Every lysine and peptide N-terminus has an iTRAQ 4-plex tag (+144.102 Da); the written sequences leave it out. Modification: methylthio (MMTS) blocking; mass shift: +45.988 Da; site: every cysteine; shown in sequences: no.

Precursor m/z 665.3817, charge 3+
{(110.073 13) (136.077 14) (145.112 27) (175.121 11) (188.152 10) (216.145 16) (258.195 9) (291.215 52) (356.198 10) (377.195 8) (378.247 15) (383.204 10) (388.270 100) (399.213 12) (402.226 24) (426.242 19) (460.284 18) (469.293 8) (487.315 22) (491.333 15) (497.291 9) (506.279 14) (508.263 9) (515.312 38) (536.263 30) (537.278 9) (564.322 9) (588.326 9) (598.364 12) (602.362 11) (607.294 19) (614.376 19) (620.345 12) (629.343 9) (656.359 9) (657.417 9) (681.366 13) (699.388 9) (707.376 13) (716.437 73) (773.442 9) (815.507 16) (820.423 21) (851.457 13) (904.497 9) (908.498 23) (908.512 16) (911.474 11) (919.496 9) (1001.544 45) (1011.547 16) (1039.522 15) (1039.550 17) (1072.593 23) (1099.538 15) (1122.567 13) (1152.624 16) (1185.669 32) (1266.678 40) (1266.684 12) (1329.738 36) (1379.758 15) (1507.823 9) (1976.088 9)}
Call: ATFKDGMLNLQVPK
Confidence: very high, 99%
Mods: only the fixed ones | Error: -8.2 ppm | Matched intensity: 27% | Protein: Hsp20/alpha crystallin family protein (DN052_15375, A0A2W1KDV3) | Species: Acidithiobacillus ferrooxidans
Explained peaks: 188.152 -> a1+ | 216.145 -> b1+ | 291.215 -> y1+ | 388.270 -> y2+ | 426.242 -> b5++ | 598.364 -> y4-NH3+ | 908.512 -> b6+ | 1039.550 -> b7+ | 1152.624 -> b8+ | 1266.678 -> b9+ | 1379.758 -> b10+ | 1507.823 -> b11+

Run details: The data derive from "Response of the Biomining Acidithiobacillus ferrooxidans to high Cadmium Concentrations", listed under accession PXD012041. Species: Acidithiobacillus ferrooxidans ATCC 53993. Sample conditions: strain: ATCC 53993; material: cells; itraq mix: control (114), adapted to 100 mM CdSO4 (115), 60 min shock in 75 mM CdSO4 (116). The peptides come from proteins digested with trypsin. Acquired on TripleTOF 5600.